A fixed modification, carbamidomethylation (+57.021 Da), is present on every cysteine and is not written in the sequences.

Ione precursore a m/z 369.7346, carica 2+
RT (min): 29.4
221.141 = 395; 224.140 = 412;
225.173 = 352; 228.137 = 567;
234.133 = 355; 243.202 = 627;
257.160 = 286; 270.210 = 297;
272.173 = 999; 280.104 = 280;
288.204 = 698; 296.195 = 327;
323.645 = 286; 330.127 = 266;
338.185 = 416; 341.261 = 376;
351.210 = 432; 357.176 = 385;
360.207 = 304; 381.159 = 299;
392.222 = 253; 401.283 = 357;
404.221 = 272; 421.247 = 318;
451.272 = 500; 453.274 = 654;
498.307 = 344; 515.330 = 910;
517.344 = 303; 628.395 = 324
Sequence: KAPGPIR (prob. 60%)
Peaks accounted for: {"288.204": "y2", "451.272": "b5"}

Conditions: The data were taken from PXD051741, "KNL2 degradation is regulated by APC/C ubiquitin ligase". The sample is from Arabidopsis thaliana. The sample: extract: IgG bead affinity purification, in-gel tryptic digest. The protease here was trypsin. Instrument used: maXis.